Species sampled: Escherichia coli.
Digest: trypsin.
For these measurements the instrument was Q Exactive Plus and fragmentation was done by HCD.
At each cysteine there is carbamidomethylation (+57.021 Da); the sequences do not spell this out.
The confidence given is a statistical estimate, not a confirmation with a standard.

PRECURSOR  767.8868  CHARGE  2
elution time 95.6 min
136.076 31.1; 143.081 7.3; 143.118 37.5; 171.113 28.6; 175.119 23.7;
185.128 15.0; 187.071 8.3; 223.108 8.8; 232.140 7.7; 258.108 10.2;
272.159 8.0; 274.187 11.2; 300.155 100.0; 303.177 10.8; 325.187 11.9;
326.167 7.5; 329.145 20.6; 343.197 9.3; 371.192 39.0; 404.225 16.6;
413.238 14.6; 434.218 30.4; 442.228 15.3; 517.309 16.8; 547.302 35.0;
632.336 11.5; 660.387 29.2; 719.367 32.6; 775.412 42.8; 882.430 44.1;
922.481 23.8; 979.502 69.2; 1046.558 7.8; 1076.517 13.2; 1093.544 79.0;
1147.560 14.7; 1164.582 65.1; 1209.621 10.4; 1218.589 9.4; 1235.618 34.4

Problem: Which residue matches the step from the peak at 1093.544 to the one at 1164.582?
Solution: The gap amounts to 71.038; the matching residue is alanine (A) at residue mass 71.037.

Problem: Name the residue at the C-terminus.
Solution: It is arginine (R).

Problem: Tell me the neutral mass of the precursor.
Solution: From (m/z − 1.00728) × 2 we get 1533.759 Da.

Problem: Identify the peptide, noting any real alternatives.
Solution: ADIAANGFDILCVR
Estimated probability: 99%

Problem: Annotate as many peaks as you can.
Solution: 143.081 -> internal AA | 175.119 -> y(1) | 185.128 -> internal IA | 187.071 -> b(2) | 272.159 -> a(3) | 274.187 -> y(2) | 300.155 -> b(3) | 343.197 -> a(4) | 371.192 -> b(4) | 434.218 -> y(3) | 442.228 -> b(5) | 547.302 -> y(4) | 660.387 -> y(5) | 775.412 -> y(6) | 922.481 -> y(7) | 979.502 -> y(8) | 1076.517 -> y(9)-NH3 | 1093.544 -> y(9) | 1147.560 -> y(10)-NH3 | 1164.582 -> y(10) | 1218.589 -> y(11)-NH3 | 1235.618 -> y(11)
Probably mixed in: GIEIVSYQGQDNIYSDLTAGR (3+), giving 171.113 -> b(2) | 232.140 -> y(2) | 303.177 -> y(3) | 404.225 -> y(4) | 413.238 -> b(4) | 517.309 -> y(5) | 632.336 -> y(6) | 719.367 -> y(7) | 882.430 -> y(8)